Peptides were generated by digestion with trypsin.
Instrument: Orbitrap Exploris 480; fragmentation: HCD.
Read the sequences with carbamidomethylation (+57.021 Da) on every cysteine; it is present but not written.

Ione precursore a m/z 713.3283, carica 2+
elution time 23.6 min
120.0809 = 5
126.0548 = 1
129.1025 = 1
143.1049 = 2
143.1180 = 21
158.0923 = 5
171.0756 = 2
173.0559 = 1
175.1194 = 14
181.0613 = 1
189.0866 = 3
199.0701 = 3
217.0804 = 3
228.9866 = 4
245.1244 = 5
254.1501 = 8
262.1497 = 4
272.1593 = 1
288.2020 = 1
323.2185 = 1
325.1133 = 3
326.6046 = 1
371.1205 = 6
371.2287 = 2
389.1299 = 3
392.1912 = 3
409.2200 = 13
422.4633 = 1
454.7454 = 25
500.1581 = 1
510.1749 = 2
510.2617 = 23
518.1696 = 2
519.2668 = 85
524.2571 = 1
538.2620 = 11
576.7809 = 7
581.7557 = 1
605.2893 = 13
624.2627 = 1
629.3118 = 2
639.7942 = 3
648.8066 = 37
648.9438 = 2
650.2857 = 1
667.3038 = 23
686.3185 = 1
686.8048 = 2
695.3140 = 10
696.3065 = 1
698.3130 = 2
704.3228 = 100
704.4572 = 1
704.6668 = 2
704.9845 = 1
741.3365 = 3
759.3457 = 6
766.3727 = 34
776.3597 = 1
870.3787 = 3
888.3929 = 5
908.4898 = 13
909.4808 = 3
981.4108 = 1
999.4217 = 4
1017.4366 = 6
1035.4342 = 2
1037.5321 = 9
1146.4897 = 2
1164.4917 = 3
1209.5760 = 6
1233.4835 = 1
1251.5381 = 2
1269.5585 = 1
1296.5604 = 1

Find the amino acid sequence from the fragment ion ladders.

The precursor has m/z 713.3283 and charge 2+, which gives a neutral mass of 1424.642 Da.

y ladder (C-terminus first), start = water + proton (19.018):
y1 175.1194: +156.1016 = R
y2 262.1497: +87.0303 = S
y3 409.2200: +147.0703 = F
y4 538.2620: +129.0420 = E
y5 667.3038: +129.0418 = E
y6 766.3727: +99.0689 = V
y7 908.4898: +142.1171 = K(+14.02)
y8 1037.5321: +129.0423 = E
y10 1209.5760: +172.0439 = a gap, perhaps D + G
Subtracting the last y ion from MH+: 216.07 = a gap, perhaps D + T, or E + S

b ladder, read from the N-terminal end, beginning with a proton (1.007):
b2 217.0804: +216.0731 = a gap, perhaps D + T, or E + S
b4 389.1299: +172.0495 = a gap, perhaps D + G
b5 518.1696: +129.0397 = E
b7 759.3457: +241.1761 = a gap, perhaps K + L/I
b8 888.3929: +129.0472 = E
b9 1017.4366: +129.0437 = E
b11 1251.5381: +234.1015 = a gap, perhaps A + Y, or F + S, or H + P
Whole peptide (MH+, less water) minus the last b ion: 156.10 = R

Putting the steps together: <216.0731><172.0495>EK(me)VEEFSR. This is not a full sequence.

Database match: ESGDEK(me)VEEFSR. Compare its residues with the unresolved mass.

216.0731 = ES (calculated 216.075)
172.0495 = GD (calculated 172.048)
Its calculated mass is 1424.642 Da, and the precursor gives 1424.642.

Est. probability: 0.90
Explained peaks: 704.32 = precursor-H2O++, 519.27 = y8++, 648.81 = y11++, 766.37 = y6+, 454.75 = y7++, 667.30 = y5+, 510.26 = y8-H2O++, 175.12 = y1+, 409.22 = y3+, 908.49 = y7+, 605.29 = y10++, 538.26 = y4+, 1037.53 = y8+, 254.15 = internal EK(me)-H2O, 576.78 = y9++, 371.12 = b4-H2O+, 1017.44 = b9+, 759.35 = b7+, 1209.58 = y10+, 245.12 = y2-NH3+, 888.39 = b8+, 120.08 = imm(F), 158.09 = y1-NH3+, 999.42 = b9-H2O+, 262.15 = y2+, 189.09 = a2+, 199.07 = b2-H2O+, 389.13 = b4+, 741.34 = b7-H2O+, 217.08 = b2+, 870.38 = b8-H2O+, 639.79 = y11-H2O++, 392.19 = y3-NH3+, 1251.54 = b11+, 518.17 = b5+, 1146.49 = b10-H2O+, 371.23 = internal EK(me)V, 272.16 = internal EK(me), 500.16 = b5-H2O+, 173.06 = internal GD